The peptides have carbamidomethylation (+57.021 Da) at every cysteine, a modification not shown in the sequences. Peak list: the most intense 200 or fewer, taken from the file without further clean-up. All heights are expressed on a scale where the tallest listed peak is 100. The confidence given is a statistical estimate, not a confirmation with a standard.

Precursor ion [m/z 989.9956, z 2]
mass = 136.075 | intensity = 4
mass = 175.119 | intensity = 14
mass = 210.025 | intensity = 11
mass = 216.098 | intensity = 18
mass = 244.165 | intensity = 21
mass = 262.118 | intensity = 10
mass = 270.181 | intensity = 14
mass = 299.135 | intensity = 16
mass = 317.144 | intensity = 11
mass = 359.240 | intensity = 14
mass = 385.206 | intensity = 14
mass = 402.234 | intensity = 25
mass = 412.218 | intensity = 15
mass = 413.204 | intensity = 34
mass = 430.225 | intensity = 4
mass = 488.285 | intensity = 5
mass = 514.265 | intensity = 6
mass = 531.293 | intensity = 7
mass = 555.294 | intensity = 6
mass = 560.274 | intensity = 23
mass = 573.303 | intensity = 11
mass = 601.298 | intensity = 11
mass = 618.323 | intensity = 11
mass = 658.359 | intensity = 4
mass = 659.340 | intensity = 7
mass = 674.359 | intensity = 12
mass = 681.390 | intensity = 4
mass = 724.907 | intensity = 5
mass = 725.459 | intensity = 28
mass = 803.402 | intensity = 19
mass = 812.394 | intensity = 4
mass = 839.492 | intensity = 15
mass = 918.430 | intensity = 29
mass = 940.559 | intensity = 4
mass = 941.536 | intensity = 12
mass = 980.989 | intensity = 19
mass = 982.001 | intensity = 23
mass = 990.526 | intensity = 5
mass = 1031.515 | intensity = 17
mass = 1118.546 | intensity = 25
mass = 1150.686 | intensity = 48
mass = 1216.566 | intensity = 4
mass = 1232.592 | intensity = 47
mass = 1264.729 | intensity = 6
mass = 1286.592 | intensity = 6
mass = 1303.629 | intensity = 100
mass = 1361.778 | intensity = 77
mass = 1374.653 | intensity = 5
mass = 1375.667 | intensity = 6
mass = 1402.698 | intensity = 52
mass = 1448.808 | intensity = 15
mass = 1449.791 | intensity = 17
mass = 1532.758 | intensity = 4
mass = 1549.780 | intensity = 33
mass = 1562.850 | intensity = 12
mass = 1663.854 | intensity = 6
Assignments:
mz,ion
175.12,y1
216.10,b2
299.14,b3-H2O
317.14,b3
359.24,y3
412.22,b4-H2O
413.20,b4-NH3
430.23,b4
488.29,y4
560.27,b5-NH3
658.36,b6-H2O
659.34,b6-NH3
674.36,y5
803.40,y6
918.43,y7
980.99,prec-H2O 2+
1031.52,y8
1118.55,y9
1232.59,y10
1286.59,y11-NH3
1303.63,y11
1402.70,y12
1549.78,y13
ID: QSTLFVANSIDEWEAIR
Confidence in the match: confident, 99%
Modifications: none
Formula: C88H135N23O29
Error: -1.5 ppm
Share of listed intensity explained: 54%
Backbone bonds with an ion: 14 of 16
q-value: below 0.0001
Organism: Caenorhabditis elegans
Measured neutral mass: 1977.977 Da
Probable co-eluting peptide: LGVFNSPNPLTNPLLSAPK (2+), giving y2 244.17, b3 270.18, y4 402.23, b5 531.29, b6 618.32, y7 725.46, y8 839.49, y11 1150.69, y12 1264.73, y13 1361.78, y14 1448.81, y15 1562.85

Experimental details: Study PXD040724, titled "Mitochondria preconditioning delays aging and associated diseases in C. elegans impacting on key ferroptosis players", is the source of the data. Organism: Caenorhabditis elegans. Sample details: material: whole worms; extract: tryptic digest of worm lysate. Digest: trypsin. The mass spectrometer was Q Exactive.